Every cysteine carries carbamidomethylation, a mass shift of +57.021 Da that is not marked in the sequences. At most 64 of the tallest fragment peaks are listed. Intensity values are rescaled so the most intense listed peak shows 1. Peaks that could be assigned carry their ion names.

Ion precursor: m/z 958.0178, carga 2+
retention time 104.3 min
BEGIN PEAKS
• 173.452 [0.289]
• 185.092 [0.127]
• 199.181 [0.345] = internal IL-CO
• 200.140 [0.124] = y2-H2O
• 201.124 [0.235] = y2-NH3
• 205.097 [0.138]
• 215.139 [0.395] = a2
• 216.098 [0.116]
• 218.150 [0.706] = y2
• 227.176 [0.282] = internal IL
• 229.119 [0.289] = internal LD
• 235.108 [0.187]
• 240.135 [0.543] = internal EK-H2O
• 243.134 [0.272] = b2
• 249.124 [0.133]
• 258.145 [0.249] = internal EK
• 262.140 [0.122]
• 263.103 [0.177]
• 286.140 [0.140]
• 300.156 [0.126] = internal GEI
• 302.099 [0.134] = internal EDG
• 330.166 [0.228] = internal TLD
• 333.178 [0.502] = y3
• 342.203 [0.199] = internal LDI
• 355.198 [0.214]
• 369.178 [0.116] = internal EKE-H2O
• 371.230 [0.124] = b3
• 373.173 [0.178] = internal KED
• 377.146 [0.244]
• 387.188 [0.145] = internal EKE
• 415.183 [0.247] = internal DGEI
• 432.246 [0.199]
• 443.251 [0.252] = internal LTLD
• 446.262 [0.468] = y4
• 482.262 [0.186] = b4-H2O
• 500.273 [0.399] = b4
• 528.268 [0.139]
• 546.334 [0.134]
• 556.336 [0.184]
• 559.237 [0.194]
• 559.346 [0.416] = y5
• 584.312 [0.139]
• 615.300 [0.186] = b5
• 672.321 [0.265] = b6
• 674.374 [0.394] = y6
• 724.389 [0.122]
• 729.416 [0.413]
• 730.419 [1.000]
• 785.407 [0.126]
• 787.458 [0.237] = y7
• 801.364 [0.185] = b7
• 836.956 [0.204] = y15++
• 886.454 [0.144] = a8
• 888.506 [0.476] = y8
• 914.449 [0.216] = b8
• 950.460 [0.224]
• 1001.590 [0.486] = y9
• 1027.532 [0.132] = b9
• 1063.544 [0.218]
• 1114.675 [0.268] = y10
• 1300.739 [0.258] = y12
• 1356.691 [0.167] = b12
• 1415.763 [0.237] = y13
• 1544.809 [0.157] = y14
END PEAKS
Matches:
#1 IEKEDGEILTLDILDAK, high
Modifications: none
Chemical formula: C84H143N19O31
Calculated monoisotopic mass: 1914.0197 Da
Bond coverage: 14 of 16
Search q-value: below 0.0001
Taxon: Fusobacterium nucleatum
Order taken from the database: I1-E2, A16-K17

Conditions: Organism of origin: Fusobacterium nucleatum subsp. nucleatum ATCC 23726. The sample: strain: ATCC 23726; material: cells; genome: NZ_CP028109.1. The peptides result from digestion with trypsin. Mass spectrometer: Orbitrap Fusion. Fragmentation method: HCD.